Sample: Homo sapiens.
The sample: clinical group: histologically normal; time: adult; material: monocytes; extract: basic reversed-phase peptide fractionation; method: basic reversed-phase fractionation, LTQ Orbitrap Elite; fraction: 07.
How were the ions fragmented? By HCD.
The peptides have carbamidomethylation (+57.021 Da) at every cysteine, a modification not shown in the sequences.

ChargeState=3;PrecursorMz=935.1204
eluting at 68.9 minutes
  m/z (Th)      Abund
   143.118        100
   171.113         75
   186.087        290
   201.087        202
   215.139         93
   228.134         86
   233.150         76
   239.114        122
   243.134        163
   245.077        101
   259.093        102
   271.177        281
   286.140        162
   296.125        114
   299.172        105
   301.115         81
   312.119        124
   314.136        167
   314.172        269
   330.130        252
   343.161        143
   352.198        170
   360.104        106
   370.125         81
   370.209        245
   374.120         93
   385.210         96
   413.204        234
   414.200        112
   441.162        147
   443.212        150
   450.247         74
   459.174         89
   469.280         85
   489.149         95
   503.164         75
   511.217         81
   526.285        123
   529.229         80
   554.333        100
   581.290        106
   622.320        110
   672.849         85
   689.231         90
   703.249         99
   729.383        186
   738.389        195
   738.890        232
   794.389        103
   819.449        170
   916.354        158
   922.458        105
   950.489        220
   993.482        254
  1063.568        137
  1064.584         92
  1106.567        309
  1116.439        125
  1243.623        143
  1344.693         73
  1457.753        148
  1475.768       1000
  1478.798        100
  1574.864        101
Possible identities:
1. AGGLDDEEEAELVPSEVLMHQAIHTI | confident
Modified residues: none
Molecular formula: C120H191N31O44S
Precursor error: +0.4 ppm
Intensity explained: 68%
Cleavages seen: 13 of 25
From protein: V-type proton ATPase 116 kDa subunit a 3 (TCIRG1, Q13488)
Residues: 696-721
Species: Homo sapiens
Neutral mass: 2802.339 Da
Residues whose order the peaks leave open: A1-G3, A10-E11, L12-V13, P14-V17, H20-Q21, A22-I23, T25-I26
Marked peaks:
1475.77  y13+
186.09  b3+
271.18  a4+
314.17  internal AEL
330.13  internal EEA
370.21  y3+
413.20  internal VPSE
738.89  y13++ iso1
950.49  y8+
738.39  y13++
729.38  y13-H2O++
352.20  y3-H2O+
819.45  y7+
314.14  internal PSE
286.14  internal GLD
916.35  b9+
443.21  internal EAEL
1457.75  y13-H2O+
343.16  internal GGLD
1063.57  y9+
1116.44  b11+
312.12  internal EEA-H2O
526.29  internal PSEVL
296.13  internal PSE-H2O
414.20  b5+
360.10  internal DDE
299.17  b4+
554.33  y5+
489.15  internal DDEE
374.12  internal DEE
215.14  y2-H2O+
459.17  internal EEEA
228.13  internal GGL
511.22  b6-H2O+
529.23  b6+
233.15  y2+
503.16  internal DEEE
450.25  internal HQAI